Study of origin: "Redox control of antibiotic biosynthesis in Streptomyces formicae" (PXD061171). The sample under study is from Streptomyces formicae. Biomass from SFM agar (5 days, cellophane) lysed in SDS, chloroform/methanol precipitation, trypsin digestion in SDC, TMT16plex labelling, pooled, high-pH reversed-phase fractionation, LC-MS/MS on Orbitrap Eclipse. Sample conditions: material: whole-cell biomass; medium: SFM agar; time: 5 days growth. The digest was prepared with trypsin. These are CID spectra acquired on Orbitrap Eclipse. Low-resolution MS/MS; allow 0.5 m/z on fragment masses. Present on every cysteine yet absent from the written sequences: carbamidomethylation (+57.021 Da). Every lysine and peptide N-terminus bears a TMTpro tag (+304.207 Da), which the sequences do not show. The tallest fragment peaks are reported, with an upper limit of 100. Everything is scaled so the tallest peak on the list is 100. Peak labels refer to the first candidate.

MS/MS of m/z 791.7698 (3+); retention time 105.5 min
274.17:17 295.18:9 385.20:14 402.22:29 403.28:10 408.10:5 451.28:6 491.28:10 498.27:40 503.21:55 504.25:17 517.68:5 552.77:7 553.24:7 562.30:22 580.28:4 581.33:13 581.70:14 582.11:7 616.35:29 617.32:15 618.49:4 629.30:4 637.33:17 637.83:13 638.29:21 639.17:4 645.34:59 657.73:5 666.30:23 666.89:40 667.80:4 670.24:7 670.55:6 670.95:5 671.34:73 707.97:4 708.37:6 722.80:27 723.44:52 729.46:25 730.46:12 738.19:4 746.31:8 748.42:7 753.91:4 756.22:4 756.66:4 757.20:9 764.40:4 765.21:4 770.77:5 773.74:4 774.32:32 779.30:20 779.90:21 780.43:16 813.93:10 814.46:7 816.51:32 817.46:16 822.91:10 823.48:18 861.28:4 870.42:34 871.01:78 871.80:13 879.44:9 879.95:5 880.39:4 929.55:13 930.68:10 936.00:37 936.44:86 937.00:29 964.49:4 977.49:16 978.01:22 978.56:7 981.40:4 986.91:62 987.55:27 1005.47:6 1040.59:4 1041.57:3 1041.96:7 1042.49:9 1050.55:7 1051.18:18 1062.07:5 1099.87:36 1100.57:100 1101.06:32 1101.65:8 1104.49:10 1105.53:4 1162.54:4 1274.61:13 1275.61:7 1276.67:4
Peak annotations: 274.17 = y2 | 385.20 = y3-NH3 | 402.22 = y3 | 403.28 = y3 M+1 | 503.21 = y4 | 504.25 = y4 M+1 | 616.35 = y5 | 617.32 = y5 M+1 | 638.29 = b10²⁺ | 666.30 = b11²⁺ | 671.34 = y13²⁺ | 722.80 = b12²⁺ | 729.46 = y6 | 730.46 = y6 M+1 | 757.20 = y15²⁺ | 779.90 = b13²⁺ | 813.93 = b14-H2O²⁺ | 816.51 = y7 | 817.46 = y7 M+1 | 822.91 = b14²⁺ | 870.42 = b15-H2O²⁺ | 879.44 = b15²⁺ | 929.55 = y8 | 936.44 = b16²⁺ | 977.49 = y19²⁺ or b17-H2O²⁺ | 986.91 = b17²⁺ | 1005.47 = a7 | 1050.55 = b18²⁺ | 1100.57 = b19²⁺ | 1104.49 = b8 | 1105.53 = b8 M+1 | 1274.61 = b10 | 1275.61 = b10 M+1
Sequences that fit:
1. DNPETDGAGIGLLSLITQVR - 0.90
PTMs: only the fixed ones | Precursor mass error: +0.2 ppm | Intensity explained: 48% | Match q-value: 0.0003 | Neutral mass: 2372.288 Da | Residues the ladder does not order: D1-T5, D6-G7, G9-I10